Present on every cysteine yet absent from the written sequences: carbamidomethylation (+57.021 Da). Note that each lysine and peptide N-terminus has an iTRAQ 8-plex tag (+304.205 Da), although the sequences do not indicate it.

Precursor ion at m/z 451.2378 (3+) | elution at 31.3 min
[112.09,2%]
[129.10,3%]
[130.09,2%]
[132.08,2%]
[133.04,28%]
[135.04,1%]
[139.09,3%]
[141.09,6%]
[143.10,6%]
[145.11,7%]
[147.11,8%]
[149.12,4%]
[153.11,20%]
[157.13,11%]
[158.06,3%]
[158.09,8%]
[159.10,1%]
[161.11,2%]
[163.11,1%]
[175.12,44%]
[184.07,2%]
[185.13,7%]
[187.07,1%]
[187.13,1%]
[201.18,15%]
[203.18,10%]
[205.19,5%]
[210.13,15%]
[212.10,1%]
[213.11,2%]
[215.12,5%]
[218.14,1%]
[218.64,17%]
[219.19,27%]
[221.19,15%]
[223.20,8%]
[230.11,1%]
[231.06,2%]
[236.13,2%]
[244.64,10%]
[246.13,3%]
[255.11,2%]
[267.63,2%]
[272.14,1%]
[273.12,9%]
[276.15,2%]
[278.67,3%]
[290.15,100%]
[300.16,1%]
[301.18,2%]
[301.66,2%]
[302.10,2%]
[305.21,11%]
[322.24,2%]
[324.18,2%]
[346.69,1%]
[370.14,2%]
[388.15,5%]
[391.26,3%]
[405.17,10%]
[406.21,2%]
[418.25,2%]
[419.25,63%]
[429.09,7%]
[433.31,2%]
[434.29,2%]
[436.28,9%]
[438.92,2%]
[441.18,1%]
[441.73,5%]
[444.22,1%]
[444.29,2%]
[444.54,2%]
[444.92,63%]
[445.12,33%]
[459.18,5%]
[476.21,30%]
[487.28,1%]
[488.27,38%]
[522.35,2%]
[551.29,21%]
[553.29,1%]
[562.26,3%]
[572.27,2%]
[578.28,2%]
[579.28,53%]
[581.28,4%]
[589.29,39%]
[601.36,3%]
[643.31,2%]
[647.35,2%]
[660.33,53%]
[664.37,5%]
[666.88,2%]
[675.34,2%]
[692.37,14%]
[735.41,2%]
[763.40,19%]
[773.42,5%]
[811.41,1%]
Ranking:
- NCLALADDR, probability 99%
Modified residues: only the fixed ones; Matched intensity: 57%; Bonds covered: 8 of 8; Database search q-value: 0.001
Assigned peaks: 290.15 [y(2)], 419.25 [b(1)], 660.33 [y(6)], 579.28 [b(2)], 175.12 [y(1)], 589.29 [y(5)], 476.21 [y(4)], 133.04 [immonium C(cam)], 551.29 [a(2)], 763.40 [b(4)], 692.37 [b(3)], 157.13 [int(LA-CO)], 305.21 [tag ion], 405.17 [y(3)], 273.12 [y(2)-NH3], 158.09 [y(1)-NH3], 185.13 [int(LA)], 388.15 [y(3)-NH3], 664.37 [a(3)], 459.18 [y(4)-NH3], 773.42 [y(7)], 391.26 [a(1)], 562.26 [b(2)-NH3], 735.41 [a(4)], 302.10 [int(ADD)], 572.27 [y(5)-NH3], 643.31 [y(6)-NH3], 231.06 [int(DD)], 112.09 [immonium R-NH3], 675.34 [b(3)-NH3], 187.07 [int(AD)], 300.16 [int(LAD)], 272.14 [y(2)-H2O]

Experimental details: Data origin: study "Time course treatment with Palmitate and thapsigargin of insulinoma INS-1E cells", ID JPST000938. Sample species: Rattus rattus. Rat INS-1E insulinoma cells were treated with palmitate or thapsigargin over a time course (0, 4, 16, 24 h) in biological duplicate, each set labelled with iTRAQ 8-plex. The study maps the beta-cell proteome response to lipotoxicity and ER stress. Conditions of this sample: material: INS-1E insulinoma cells; strain: INS-1E. The protein sample was treated with trypsin for digestion. Instrument: LTQ Orbitrap Velos, HCD.